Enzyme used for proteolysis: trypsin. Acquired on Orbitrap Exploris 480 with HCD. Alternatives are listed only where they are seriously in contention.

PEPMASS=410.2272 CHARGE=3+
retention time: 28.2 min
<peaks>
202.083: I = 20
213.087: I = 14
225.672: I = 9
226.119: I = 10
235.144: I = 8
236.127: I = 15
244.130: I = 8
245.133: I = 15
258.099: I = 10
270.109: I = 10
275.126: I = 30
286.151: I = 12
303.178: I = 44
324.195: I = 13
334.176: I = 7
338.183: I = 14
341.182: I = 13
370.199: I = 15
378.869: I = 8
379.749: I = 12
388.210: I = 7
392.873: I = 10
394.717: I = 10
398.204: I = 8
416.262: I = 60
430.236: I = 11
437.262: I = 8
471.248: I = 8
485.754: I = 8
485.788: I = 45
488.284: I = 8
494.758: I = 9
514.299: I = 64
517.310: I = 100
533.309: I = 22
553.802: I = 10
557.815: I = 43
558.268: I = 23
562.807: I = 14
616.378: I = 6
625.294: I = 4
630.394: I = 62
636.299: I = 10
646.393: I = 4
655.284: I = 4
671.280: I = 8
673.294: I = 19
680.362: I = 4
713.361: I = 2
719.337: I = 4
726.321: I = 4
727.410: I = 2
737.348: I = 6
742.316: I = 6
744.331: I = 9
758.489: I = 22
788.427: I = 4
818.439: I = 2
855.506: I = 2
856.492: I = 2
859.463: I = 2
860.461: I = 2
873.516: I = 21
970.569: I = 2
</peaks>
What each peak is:
- 303.178: y2
- 416.262: y3
- 517.310: y4
- 630.394: y5
- 758.489: y6
- 379.749: y6^2
- 873.516: y7
- 437.262: y7^2
- 970.569: y8
- 485.788: y8^2
- 324.195: y8^3
- 514.299: y9^2
- 557.815: y10^2
- 202.083: b2
- 286.151: y2-NH3
- 855.506: y7-H2O
- 856.492: y7-NH3
- 398.204: b8-H2O^2
- 213.087: internal PD
- 244.130: internal DK
- 270.109: internal GPD
- 341.182: internal PDK
Plausible peptides: {"NSGPDKLTLQR": "99%"}
PTMs: none | Molecular formula: C51H89N17O18 | Precursor error: +2.1 ppm | Matched intensity: 60% | Backbone bonds with an ion: 9 of 10 | Measured neutral mass: 1227.660 Da